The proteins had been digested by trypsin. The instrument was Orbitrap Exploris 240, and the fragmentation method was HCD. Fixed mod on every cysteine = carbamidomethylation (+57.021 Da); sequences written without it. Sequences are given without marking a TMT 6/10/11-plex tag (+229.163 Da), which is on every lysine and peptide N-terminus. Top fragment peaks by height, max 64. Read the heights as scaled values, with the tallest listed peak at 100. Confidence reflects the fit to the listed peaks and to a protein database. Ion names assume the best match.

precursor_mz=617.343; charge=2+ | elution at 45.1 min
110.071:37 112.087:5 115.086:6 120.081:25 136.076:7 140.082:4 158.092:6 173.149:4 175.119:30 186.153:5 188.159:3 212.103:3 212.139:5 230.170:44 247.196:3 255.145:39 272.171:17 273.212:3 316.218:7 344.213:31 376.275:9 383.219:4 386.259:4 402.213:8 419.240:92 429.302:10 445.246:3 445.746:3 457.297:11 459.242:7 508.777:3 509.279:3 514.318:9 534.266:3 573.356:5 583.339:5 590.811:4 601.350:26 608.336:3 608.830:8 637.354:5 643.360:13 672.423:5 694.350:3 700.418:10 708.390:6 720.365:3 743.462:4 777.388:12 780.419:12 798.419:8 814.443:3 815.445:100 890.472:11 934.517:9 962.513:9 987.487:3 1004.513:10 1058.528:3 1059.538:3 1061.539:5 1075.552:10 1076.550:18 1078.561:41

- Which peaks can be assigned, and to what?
  y1 +R (175.119), y2 +P (272.171), y3 +F (419.240), y4 +D (534.266), y6 +SV (720.365), y7 +G (777.388), y8 +L (890.472), b1 +N (344.213), b2 +L (457.297), b3 +G (514.318), b4 +S (601.350), b5 +V (700.418), b6 +D (815.445), b7 +F (962.513), y1-NH3 (158.092), y2-NH3 (255.145), y3-NH3 (402.213), b4-H2O (583.339), b6-NH3 (798.419), a1 (316.218), a2 (429.302), a4 (573.356), a5 (672.423), a7 (934.517), p-H2O++ (608.336), p-NH3++ (608.830), immonium R-NH3 (112.087), immonium F (120.081), tag ion (230.170)

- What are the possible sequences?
  - NLGSVDFPR (confidence 99%)
Looks chimeric with: ALNDHHVYLEGTLLKPNM(ox)VTAGHACTK (6+, m/z 616.50): y1 (376.275), y3 (637.354), b4 (643.360), y4 (708.390), b5 (780.419)